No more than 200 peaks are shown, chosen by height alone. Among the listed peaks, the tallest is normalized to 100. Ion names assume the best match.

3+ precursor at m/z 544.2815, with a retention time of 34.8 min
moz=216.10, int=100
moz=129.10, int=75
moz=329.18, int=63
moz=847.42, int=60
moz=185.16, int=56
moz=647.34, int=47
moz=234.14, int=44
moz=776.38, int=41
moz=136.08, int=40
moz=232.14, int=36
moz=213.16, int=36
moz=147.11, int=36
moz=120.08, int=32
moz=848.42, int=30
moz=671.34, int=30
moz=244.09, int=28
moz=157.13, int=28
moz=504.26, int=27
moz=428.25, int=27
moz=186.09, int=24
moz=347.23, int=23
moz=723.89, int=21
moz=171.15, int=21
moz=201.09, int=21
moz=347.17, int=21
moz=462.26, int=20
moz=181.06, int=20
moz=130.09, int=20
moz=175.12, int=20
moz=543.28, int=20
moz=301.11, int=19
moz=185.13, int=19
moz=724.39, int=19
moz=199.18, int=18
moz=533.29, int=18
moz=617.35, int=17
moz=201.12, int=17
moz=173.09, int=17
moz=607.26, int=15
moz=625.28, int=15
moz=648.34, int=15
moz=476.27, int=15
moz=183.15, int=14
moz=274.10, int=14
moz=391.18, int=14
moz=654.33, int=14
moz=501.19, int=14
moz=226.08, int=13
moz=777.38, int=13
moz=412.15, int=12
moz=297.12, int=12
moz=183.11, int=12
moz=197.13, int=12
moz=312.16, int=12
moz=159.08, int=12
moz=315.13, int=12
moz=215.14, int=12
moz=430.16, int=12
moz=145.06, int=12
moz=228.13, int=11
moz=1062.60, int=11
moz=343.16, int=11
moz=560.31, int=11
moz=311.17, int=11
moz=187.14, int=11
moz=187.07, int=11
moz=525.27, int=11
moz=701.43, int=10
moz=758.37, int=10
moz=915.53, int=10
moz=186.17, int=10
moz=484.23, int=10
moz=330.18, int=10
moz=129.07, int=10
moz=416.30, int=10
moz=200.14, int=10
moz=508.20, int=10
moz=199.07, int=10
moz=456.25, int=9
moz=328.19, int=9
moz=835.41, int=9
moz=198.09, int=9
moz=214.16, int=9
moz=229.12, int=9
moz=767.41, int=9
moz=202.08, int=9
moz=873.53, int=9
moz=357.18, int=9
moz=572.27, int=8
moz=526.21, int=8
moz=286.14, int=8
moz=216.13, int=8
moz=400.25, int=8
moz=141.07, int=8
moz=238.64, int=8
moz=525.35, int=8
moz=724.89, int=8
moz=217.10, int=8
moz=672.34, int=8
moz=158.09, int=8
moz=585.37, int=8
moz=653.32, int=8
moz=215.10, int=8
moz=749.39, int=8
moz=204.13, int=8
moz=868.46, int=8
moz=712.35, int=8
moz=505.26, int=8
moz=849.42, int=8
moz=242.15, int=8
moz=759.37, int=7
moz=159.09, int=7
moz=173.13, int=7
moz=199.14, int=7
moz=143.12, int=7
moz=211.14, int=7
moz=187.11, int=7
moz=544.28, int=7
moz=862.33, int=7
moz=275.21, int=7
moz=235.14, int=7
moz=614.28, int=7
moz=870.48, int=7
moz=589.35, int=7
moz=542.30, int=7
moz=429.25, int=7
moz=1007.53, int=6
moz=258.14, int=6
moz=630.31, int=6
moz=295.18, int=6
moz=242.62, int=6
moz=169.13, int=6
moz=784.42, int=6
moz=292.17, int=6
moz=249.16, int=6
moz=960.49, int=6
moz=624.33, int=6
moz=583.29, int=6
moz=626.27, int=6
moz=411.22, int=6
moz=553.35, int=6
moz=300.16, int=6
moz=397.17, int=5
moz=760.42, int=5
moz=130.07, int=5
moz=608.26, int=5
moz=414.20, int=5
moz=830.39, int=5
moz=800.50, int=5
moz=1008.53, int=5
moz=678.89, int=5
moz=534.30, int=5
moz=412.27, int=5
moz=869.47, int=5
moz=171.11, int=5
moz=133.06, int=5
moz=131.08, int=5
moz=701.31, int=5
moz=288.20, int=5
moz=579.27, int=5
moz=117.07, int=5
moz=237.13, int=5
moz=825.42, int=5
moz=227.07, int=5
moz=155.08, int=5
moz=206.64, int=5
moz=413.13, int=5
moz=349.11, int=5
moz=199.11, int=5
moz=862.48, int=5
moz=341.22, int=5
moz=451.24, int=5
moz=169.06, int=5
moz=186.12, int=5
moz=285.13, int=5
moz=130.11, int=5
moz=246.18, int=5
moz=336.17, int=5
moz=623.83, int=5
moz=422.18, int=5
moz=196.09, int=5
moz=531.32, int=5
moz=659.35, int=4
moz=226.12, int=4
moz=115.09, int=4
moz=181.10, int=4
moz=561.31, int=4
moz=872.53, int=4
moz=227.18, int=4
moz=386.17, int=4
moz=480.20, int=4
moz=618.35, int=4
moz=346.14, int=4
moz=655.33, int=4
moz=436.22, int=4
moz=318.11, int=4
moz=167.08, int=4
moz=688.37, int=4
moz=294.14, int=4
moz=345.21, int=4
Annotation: y1-18 129.10, y1-17 130.09, y1-18 iso1 130.11, y1 147.11, b2-18 198.09, b2-17 199.07, b2 216.10, y2-18 216.13, b2 iso1 217.10, y2 234.14, y5-18^2 258.14, AEN-18 internal 297.12, ADI internal 300.16, NAD internal 301.11, b3-18 311.17, b3-17 312.16, AEN internal 315.13, LVD internal 328.19, b3 329.18, b3 iso1 330.18, QLV internal 341.22, VDQ internal 343.16, y3 347.23, DQI internal 357.18, AENA internal 386.17, a4 400.25, b4-17 411.22, NADI internal 414.20, b4 428.25, b4 iso1 429.25, ENAD internal 430.16, QLVD internal 456.25, y4 462.26, b5-18 525.27, y5 533.29, y5 iso1 534.30, y6-17 630.31, y6 647.34, y6 iso1 648.34, b6-18 653.32, b6 671.34, b6 iso1 672.34, y7-18 758.37, y7-18 iso1 759.37, y7 776.38, y7 iso1 777.38, b7 784.42, y8-17 830.39, y8 847.42, y8 iso1 848.42, y8 iso2 849.42, y9 960.49
Match: SQLVDQIAENADISK
P(correct): 0.99
Competing matches: none in contention
Elemental formula: C68H115N19O27; Precursor error: +1.0 ppm; Intensity explained: 39%; From protein: DNA-binding protein HU-beta (hupB, B6EHK7); Residues: 12-26; Species: Aliivibrio salmonicida; Stretches of unproven order: S1-Q2, D5-Q6

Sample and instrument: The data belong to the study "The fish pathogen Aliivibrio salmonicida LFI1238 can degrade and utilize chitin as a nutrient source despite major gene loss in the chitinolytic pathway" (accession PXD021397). Source species: Aliivibrio salmonicida LFI1238. Sample details: strain: LFI1238; medium: minimal medium with 1% beta-chitin as sole carbon source; time: mid-exponential phase. The protease here was trypsin. Instrument used: Q Exactive. Fragmentation used: HCD.